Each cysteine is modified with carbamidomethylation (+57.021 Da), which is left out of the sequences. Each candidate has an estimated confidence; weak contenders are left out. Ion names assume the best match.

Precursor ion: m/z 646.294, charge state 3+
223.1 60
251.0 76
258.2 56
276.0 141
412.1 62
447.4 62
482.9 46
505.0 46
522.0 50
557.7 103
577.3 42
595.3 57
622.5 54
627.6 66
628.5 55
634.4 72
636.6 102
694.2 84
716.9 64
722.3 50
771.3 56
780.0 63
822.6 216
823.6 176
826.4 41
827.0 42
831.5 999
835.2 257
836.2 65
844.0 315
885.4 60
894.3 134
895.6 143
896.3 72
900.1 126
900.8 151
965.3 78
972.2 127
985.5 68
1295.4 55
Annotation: {"a2": 223.1, "b2": 251.0, "y2": 276.0, "b7^2": 412.1, "y4": 505.0, "y9^2": 522.0, "y10^2": 557.7, "b5": 595.3, "b6": 694.2, "b13^2": 716.9, "y13^2": 722.3, "y6": 771.3, "b15-H2O^2 or b15-NH3^2": 822.6, "b15^2": 831.5, "y15-NH3^2 or y15-H2O^2": 835.2, "y15^2": 844.0, "b8": 894.3, "b16^2": 895.6, "y16^2": 900.8, "b9": 965.3, "y8": 972.2, "b12": 1295.4}
Putative peptide: HIQDTVEAASNEHNDEK (near certain, 99%)
Protein match: NADH:ubiquinone reductase (non-electrogenic) (C8U37_11119, A0A2T5IJB6)
Residues: 140-156
Protein's organism: Trichococcus patagoniensis

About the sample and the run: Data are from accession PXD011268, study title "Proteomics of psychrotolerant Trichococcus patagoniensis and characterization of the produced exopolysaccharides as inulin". Source species: Trichococcus patagoniensis. Sample conditions: strain: DSM 18806T; material: cells; treatment: growth at 30 °C; extract: French press lysate, in-gel tryptic digest; fraction: gel slice b. Peptides were generated by digestion with trypsin. The instrument was LTQ Orbitrap, and the fragmentation method was CID. Fragment masses are of low resolution, good to about 0.5 m/z.